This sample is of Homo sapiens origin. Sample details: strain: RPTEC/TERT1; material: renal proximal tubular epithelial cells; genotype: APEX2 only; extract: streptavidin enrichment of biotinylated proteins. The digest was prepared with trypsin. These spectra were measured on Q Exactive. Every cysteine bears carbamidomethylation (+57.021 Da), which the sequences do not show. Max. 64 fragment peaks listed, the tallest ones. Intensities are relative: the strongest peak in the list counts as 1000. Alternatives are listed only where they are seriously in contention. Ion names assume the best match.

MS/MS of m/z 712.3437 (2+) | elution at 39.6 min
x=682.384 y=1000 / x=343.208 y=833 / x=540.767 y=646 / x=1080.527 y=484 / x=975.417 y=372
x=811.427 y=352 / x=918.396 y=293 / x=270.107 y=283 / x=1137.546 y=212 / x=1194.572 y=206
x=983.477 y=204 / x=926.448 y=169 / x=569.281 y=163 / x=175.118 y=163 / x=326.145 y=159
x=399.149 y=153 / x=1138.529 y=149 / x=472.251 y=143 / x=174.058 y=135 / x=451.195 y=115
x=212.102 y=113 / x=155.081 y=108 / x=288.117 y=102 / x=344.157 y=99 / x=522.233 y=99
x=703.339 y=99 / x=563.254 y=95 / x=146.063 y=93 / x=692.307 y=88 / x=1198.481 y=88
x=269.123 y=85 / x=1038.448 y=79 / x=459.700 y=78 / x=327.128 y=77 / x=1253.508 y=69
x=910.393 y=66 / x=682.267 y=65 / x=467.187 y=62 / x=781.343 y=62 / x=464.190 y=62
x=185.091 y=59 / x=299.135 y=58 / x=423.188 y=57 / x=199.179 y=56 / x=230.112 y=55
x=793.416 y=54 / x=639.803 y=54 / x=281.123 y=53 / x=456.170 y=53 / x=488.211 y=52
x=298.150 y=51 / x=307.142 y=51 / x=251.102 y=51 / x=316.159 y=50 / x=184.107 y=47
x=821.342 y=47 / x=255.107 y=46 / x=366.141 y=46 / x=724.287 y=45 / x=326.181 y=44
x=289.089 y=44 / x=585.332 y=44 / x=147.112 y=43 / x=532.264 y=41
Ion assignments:
* 175.118 = y1 +R
* 343.208 = y3 +PA
* 472.251 = y4 +E
* 585.332 = y5 +L
* 682.384 = y6 +P
* 811.427 = y7 +E
* 926.448 = y8 +D
* 983.477 = y9 +G
* 1080.527 = y10 +P
* 540.767 = y10++
* 1137.546 = y11 +G
* 569.281 = y11++
* 1194.572 = y12 +G
* 230.112 = b3 +GAT
* 344.157 = b5 +GG
* 326.181 = y3-NH3
* 793.416 = y7-H2O
* 639.803 = y13-NH3++
* 212.102 = b3-H2O
* 269.123 = b4-H2O
* 326.145 = b5-H2O
* 724.287 = b9-H2O
* 821.342 = b10-H2O
* 316.159 = a5
* 703.339 = prec-H2O++
* 155.081 = int GP
* 270.107 = int PGD
* 327.128 = int GPGD
* 399.149 = int PGDE
Rank 1: GATGGPGDEPLEPAR (confidence 99%)
Monoisotopic mass: 1422.6739 Da
Precursor error: -0.8 ppm
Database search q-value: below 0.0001
From protein: LIM domain-containing protein ajuba (AJUBA, Q96IF1)
Protein's organism: Homo sapiens
Precursor neutral mass: 1422.673 Da